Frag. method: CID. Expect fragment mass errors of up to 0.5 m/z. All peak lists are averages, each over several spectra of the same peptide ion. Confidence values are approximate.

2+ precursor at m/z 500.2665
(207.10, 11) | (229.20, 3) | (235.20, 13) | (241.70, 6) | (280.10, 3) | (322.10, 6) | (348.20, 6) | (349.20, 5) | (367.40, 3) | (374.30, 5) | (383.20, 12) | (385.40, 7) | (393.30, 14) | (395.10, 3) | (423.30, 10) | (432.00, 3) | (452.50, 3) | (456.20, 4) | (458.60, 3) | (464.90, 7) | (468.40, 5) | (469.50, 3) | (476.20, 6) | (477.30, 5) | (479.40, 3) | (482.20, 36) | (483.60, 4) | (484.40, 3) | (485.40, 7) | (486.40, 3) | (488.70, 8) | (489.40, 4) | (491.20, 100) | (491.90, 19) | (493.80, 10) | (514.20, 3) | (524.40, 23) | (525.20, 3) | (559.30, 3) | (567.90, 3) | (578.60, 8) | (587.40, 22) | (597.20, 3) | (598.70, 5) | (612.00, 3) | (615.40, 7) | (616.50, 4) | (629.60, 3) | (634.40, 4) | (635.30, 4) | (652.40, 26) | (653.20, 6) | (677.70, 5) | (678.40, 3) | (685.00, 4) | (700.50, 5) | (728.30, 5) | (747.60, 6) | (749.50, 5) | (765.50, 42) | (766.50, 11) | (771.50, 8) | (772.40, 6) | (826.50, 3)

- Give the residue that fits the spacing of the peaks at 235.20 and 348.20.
  Observed difference: 113.00. Matching residue: leucine or isoleucine (L/I). Residue mass: 113.08.

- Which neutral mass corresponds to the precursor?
  998.518 Da [(m/z − 1.00728) × 2].

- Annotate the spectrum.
  y3	423.30
y4	524.40
y5	652.40
y6	765.50
y6 2+	383.20
b2	235.20
b3	348.20
b6	678.40
y5-H2O	634.40
b5-H2O	559.30
a2	207.10
prec-H2O 2+	491.20
y6 iso1	766.50

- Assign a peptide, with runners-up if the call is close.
  AYLQTTFR
Reliability: confident, 99%

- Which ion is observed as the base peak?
  m/z 491.20 is labelled prec-H2O 2+, which refers to the whole peptide after loss of water.

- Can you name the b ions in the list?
  b2, b3 and b6.

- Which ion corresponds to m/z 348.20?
  That peak, m/z 348.20, is b3: the first 3 residues (AYL), charge 1+.

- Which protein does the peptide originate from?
  Protein OS-9 homolog (yos9, Q9UTC8), residues 196 to 203.